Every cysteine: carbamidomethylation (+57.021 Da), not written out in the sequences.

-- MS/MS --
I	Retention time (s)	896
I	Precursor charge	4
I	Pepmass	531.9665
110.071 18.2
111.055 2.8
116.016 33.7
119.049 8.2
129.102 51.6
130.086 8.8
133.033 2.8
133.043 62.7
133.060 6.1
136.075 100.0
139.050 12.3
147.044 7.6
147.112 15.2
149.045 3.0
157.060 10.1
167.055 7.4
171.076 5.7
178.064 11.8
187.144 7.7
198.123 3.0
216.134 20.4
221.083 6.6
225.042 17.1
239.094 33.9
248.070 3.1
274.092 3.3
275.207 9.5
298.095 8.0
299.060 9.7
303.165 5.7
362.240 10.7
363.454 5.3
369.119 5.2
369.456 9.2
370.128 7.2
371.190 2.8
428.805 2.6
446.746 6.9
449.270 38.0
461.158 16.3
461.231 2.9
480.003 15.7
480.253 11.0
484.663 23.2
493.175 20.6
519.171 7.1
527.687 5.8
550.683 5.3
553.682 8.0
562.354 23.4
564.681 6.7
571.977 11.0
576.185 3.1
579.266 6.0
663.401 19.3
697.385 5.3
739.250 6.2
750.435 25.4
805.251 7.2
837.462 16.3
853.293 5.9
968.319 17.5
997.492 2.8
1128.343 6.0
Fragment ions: {"147.11": "y1 +K", "275.21": "y2 +K", "362.24": "y3 +S", "449.27": "y4 +S", "562.35": "y5 +L", "663.40": "y6 +T", "750.44": "y7 +S", "837.46": "y8 +S", "997.49": "y9 +C", "579.27": "y10++ +C", "461.16": "b3 +YCH", "739.25": "b5 +YD", "370.13": "b5++", "853.29": "b7 +GG", "968.32": "b8 +D", "484.66": "b8++", "1128.34": "b9 +C", "564.68": "b9++", "129.10": "y1-H2O", "130.09": "y1-NH3", "216.13": "y4-H2O++", "248.07": "CS internal", "298.10": "CH internal", "303.17": "SSK internal", "576.19": "CHYD internal", "110.07": "imm(H)", "133.04": "imm(C(cam))", "136.08": "imm(Y)"}
Candidate: YCHYDGGDCCSSTLSSKK
Assignment confidence: confident
Runners-up: n/a
Mods: only the fixed ones; Elemental formula: C85H129N25O33S3; Mass error: +1.0 ppm; Bonds covered: 13 of 17; Precursor neutral mass: 2123.837 Da

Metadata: Sampled organism(s): Homo sapiens. Sample conditions: material: urine; clinical group: healthy; extract: protein fraction (ultrafiltration retentate, digested); fraction: fraction 7-9; method: LC-MS/MS, Q Exactive. Fragmentation was done with HCD.